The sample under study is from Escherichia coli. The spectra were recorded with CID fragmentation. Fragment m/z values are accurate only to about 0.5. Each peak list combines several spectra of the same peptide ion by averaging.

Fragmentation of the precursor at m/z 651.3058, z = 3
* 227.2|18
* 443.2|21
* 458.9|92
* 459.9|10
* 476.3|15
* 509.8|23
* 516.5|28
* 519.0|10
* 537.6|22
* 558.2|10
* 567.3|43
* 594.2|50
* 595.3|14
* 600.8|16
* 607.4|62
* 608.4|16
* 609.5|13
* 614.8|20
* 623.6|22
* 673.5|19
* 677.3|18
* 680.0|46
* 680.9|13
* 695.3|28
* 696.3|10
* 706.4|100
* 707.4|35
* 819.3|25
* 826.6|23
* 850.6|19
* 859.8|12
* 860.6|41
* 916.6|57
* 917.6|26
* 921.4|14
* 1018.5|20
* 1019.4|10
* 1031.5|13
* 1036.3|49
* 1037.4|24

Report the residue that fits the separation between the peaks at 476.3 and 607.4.
The separation is 131.1, consistent with methionine (M) at residue mass 131.0.

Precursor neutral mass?
1950.896 Da, the result of (m/z minus 1.00728) times 3.

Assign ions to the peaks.
y4 476.3 | y5 +M 607.4 | y6 +V 706.4 | y7 +I 819.3 | y8 +P 916.6 | y8++ 458.9 | y9 +D 1031.5 | y9++ 516.5 | y12++ +TPE 680.0 | y15++ +PDM[Oxidation] 859.8 | b5 594.2 | b6 +T 695.3 | b8 +PE 921.4 | b9 +D 1036.3 | b9++ 519.0 | b10++ +P 567.3 | b12++ +IV 673.5 | y15-H2O++ 850.6 | b6-H2O 677.3 | b9-H2O++ 509.8 | b10-H2O++ 558.2 | b11-H2O++ 614.8 | b5 isotope 595.3 | y5 isotope 608.4 | b6 isotope 696.3 | y6 isotope 707.4 | y8 isotope 917.6 | b9 isotope 1037.4

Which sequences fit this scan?
FSPDM[Oxidation]TPEDPIVMESIK [very high]